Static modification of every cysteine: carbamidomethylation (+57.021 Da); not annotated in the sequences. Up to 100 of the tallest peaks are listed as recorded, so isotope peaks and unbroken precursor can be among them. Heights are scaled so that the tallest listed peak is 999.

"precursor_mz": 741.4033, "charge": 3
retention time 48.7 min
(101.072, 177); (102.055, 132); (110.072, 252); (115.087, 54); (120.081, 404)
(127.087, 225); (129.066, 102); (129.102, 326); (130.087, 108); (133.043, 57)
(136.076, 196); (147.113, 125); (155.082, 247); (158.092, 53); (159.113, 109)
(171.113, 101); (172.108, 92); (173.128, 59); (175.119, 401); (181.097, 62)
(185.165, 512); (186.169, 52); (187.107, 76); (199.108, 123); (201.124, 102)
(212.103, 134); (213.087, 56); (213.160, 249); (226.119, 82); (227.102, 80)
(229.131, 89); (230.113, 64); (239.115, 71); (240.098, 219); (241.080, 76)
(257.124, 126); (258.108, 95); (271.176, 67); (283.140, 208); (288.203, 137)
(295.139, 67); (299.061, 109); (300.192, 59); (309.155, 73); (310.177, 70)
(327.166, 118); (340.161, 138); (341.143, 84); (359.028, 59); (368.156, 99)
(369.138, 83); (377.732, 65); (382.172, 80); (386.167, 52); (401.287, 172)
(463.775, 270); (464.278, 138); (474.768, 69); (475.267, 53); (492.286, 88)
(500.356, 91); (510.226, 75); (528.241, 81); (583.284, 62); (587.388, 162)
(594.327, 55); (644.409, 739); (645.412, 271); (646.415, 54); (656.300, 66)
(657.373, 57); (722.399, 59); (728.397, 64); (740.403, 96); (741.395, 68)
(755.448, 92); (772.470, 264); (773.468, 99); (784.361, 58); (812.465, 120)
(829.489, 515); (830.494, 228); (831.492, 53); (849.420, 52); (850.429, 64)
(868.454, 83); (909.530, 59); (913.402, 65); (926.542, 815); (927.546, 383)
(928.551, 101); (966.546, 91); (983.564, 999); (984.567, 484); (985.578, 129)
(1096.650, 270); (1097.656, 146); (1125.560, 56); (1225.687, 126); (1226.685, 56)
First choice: VLSGGPTQQQELGPGQGSVLLR as its M+1 isotope (0.90)
Monoisotopic mass: 2220.1862 Da
Cleavages seen: 15 of 21
From protein: Collagen alpha-1(VII) chain (COL7A1, Q02388)
Organism: Homo sapiens
Observed mass: 2221.188 Da (M+1 peak)
Ions assigned: 983.564 y10 | 926.542 y9 | 644.409 y6 | 829.489 y8 | 185.165 a2 | 984.567 y10 13C | 175.119 y1 | 927.546 y9 13C | 645.412 y6 13C | 463.775 y9++ | 1096.650 y11 | 772.470 y7 | 213.160 b2 | 155.082 internal GP | 830.494 y8 13C | 127.087 internal GP-CO | 240.098 internal QE-H2O | 283.140 internal PGQ | 101.072 immonium Q | 401.287 y3 | 587.388 y5 | 1097.656 y11 13C | 464.278 y9++ 13C | 340.161 internal GPGQ | 288.203 y2 | 212.103 internal GGP | 102.055 immonium E | 985.578 y10 13C2 | 1225.687 y12 | 257.124 internal QQ | 199.108 internal PT | 812.465 y8-NH3 | 327.166 internal PTQ | 159.113 internal SV-CO | 201.124 internal LS | 171.113 internal LG | 928.551 y9 13C2 | 368.156 internal QQE-H2O | 773.468 y7 13C | 258.108 internal QE | 755.448 y7-NH3 | 500.356 y4 | 966.546 y10-NH3 | 229.131 internal QQ-CO | 492.286 y10++ | 868.454 b9 | 187.107 internal SV | 309.155 internal PTQ-H2O | 271.176 y2-NH3 | 377.732 y7-H2O++ | 230.113 internal TQ | 583.284 internal PTQQQ | 181.097 internal PT-H2O | 300.192 b3 | 173.128 internal LS-CO | 1125.560 b11 | 1226.685 y12 13C | 594.327 b7-H2O | 646.415 y6 13C2 | 831.492 y8 13C2 | 158.092 y1-NH3 | 386.167 internal QQE | 186.169 a2 13C

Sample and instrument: Sample origin: Homo sapiens. Conditions of this sample: strain: normal human dermal fibroblasts (primary); material: cell culture supernatant (secreted proteins); treatment: untreated control; method: label-free DDA, Q Exactive. Digestion of the proteins employed trypsin. Ion dissociation was performed by HCD.